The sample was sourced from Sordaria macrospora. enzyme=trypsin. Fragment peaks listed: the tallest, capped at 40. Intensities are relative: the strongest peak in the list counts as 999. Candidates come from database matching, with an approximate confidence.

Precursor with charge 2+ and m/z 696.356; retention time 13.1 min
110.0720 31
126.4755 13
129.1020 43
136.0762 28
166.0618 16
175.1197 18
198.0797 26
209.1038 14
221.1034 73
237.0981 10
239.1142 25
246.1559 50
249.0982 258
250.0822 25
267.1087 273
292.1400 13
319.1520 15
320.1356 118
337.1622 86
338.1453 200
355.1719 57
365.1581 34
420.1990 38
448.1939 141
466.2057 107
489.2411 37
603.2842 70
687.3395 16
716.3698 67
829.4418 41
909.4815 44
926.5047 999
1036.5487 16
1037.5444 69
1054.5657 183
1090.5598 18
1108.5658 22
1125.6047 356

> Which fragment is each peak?
175.1197,y1
246.1559,y2
489.2411,y5
603.2842,y6
716.3698,y7
926.5047,y9
1054.5657,y10
1125.6047,y11
267.1087,b2
338.1453,b3
466.2057,b4
909.4815,y9-NH3
1036.5487,y10-H2O
1037.5444,y10-NH3
1108.5658,y11-NH3
249.0982,b2-H2O
320.1356,b3-H2O
448.1939,b4-H2O
239.1142,a2
209.1038,internal HA
337.1622,internal HAQ
110.0720,immonium H

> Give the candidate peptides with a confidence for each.
* EHAQPLLNGGEAR 99%